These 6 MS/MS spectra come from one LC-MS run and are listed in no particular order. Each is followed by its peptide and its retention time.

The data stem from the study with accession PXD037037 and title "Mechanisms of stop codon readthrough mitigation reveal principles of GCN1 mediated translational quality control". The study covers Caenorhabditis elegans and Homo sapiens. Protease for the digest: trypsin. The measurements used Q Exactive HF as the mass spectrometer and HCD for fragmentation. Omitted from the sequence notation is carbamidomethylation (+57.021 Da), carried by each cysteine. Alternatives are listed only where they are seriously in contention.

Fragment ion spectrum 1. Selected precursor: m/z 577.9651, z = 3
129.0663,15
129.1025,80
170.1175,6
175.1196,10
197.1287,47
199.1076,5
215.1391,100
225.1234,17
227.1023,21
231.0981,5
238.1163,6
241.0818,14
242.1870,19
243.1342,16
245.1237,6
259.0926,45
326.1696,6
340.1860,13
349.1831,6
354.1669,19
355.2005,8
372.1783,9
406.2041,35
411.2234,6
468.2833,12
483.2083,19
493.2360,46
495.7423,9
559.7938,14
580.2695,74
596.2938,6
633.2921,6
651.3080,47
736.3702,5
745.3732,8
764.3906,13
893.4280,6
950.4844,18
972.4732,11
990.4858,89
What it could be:
  EIEELKPEIASSGSSR: 0.99
What each peak is:
m/z 175.1196: y1
m/z 199.1076: int(PE-CO)
m/z 215.1391: a2
m/z 225.1234: b2-H2O
m/z 227.1023: int(PE)
m/z 231.0981: int(EE-CO)
m/z 238.1163: y5-H2O++
m/z 241.0818: int(EE-H2O)
m/z 242.1870: int(LK)
m/z 243.1342: b2
m/z 245.1237: y2-NH3
m/z 259.0926: int(EE)
m/z 340.1860: int(PEI)
m/z 349.1831: y3
m/z 354.1669: b3-H2O
m/z 355.2005: int(KPE)
m/z 372.1783: b3
m/z 406.2041: y4
m/z 411.2234: b7-H2O++
m/z 468.2833: int(ELKP)
m/z 483.2083: b4-H2O
m/z 493.2360: y5
m/z 495.7423: y10++
m/z 559.7938: y11++
m/z 580.2695: y6
m/z 596.2938: b5-H2O
m/z 633.2921: y7-H2O
m/z 651.3080: y7
m/z 736.3702: y14-H2O++
m/z 745.3732: y14++
m/z 764.3906: y8
m/z 893.4280: y9
m/z 950.4844: b8-H2O
m/z 972.4732: y10-H2O
m/z 990.4858: y10
Eluted at 70.3 min

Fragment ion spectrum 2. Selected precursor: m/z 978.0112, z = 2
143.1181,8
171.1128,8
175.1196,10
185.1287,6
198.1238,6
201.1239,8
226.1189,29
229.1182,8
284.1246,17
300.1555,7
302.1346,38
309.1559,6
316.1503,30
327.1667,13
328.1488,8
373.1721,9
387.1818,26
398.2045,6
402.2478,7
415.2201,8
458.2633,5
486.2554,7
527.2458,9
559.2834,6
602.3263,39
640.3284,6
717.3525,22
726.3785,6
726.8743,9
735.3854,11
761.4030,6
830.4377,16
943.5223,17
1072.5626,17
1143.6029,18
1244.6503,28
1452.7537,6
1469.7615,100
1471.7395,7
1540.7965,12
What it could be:
  VSDLAPQTAELIDAEINR: 0.99
What each peak is:
m/z 175.1196: y1
m/z 185.1287: int(LA)
m/z 198.1238: int(PQ-CO)
m/z 201.1239: int(DL-CO)
m/z 226.1189: int(PQ)
m/z 229.1182: int(DL)
m/z 284.1246: b3-H2O
m/z 300.1555: int(DLA)
m/z 302.1346: b3
m/z 309.1559: int(PQT-H2O)
m/z 316.1503: int(SDL)
m/z 327.1667: int(PQT)
m/z 398.2045: int(APQT)
m/z 402.2478: y3
m/z 415.2201: b4
m/z 458.2633: a5
m/z 486.2554: b5
m/z 527.2458: int(PQTAE)
m/z 602.3263: y5
m/z 640.3284: int(PQTAEL)
m/z 717.3525: y6
m/z 726.3785: y13-H2O++
m/z 726.8743: y13-NH3++
m/z 735.3854: y13++
m/z 830.4377: y7
m/z 943.5223: y8
m/z 1072.5626: y9
m/z 1143.6029: y10
m/z 1244.6503: y11
m/z 1469.7615: y13
m/z 1540.7965: y14
Eluted at 140.5 min

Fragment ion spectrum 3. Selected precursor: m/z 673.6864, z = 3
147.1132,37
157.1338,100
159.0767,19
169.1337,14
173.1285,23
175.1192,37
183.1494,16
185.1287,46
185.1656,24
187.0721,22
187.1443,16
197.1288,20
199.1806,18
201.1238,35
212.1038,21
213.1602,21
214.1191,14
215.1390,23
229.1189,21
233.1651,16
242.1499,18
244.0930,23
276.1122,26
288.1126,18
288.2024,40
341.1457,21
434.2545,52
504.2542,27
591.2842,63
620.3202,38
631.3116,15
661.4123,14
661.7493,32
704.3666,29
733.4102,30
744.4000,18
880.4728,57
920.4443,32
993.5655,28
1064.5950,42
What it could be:
  AIGEQNENVAIFLADMRK: 0.99
What each peak is:
m/z 147.1132: y1
m/z 157.1338: a2
m/z 185.1287: b2
m/z 242.1499: b3
m/z 434.2545: y3
m/z 620.3202: y5
m/z 733.4102: y6
m/z 880.4728: y7
m/z 993.5655: y8
m/z 1064.5950: y9
Eluted at 137.6 min

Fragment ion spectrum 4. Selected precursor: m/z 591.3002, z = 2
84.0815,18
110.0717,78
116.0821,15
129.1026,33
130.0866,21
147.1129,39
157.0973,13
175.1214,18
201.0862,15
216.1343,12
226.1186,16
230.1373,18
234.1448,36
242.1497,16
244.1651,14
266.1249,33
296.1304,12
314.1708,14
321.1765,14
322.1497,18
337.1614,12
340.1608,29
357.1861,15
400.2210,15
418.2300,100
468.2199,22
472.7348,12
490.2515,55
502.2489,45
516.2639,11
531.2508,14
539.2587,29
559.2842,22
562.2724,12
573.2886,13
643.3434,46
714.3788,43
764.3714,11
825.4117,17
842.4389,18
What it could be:
  TTHQAPQPSSK: 0.99
What each peak is:
m/z 84.0815: imm K-NH3
m/z 110.0717: imm H
m/z 129.1026: y1-H2O
m/z 130.0866: y1-NH3
m/z 147.1129: y1
m/z 216.1343: y2-H2O
m/z 226.1186: int(PQ)
m/z 234.1448: y2
m/z 266.1249: int(HQ)
m/z 321.1765: y3
m/z 322.1497: b3-H2O
m/z 337.1614: int(HQA)
m/z 340.1608: b3
m/z 400.2210: y4-H2O
m/z 418.2300: y4
m/z 468.2199: b4
m/z 490.2515: y9++
m/z 539.2587: b5
m/z 643.3434: y6
m/z 714.3788: y7
m/z 764.3714: b7
m/z 825.4117: y8-NH3
m/z 842.4389: y8
Eluted at 9.6 min

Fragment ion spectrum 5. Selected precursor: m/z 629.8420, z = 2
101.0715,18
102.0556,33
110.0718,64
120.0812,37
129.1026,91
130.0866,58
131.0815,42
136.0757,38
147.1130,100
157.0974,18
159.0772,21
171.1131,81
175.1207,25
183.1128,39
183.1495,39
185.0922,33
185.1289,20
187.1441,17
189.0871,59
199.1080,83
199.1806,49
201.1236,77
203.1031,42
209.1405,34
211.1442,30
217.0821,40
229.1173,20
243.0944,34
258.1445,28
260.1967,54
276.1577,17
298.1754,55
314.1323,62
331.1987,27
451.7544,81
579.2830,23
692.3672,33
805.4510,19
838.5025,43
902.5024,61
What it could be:
  SAPTPLLTM[Oxidation]PSK: 0.99
What each peak is:
m/z 129.1026: y1-H2O
m/z 130.0866: y1-NH3
m/z 131.0815: a2
m/z 147.1130: y1
m/z 159.0772: b2
m/z 331.1987: y3
m/z 451.7544: y8++
m/z 579.2830: y5
m/z 692.3672: y6
m/z 805.4510: y7
m/z 838.5025: y8-CH4SO
m/z 902.5024: y8
Eluted at 72.2 min

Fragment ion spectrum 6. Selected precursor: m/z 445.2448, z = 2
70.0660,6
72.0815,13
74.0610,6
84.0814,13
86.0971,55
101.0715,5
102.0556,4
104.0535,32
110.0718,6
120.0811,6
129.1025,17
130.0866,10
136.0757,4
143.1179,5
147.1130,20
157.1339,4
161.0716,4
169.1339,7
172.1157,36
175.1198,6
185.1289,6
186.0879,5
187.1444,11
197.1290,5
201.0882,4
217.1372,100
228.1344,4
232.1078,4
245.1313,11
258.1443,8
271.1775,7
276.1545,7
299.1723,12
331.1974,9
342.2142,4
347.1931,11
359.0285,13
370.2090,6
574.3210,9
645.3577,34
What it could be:
  MIAGGLAEK: 0.99
What each peak is:
m/z 84.0814: imm K-NH3
m/z 86.0971: imm L/I
m/z 102.0556: imm E
m/z 104.0535: imm M
m/z 129.1025: y1-H2O
m/z 130.0866: y1-NH3
m/z 147.1130: y1
m/z 157.1339: int(IA-CO)
m/z 185.1289: int(IA)
m/z 186.0879: int(AGG)
m/z 201.0882: int(AE)
m/z 217.1372: a2
m/z 228.1344: int(GGL)
m/z 245.1313: b2
m/z 258.1443: y2-H2O
m/z 276.1545: y2
m/z 299.1723: int(IAGG)
m/z 347.1931: y3
m/z 574.3210: y6
m/z 645.3577: y7
Eluted at 48.6 min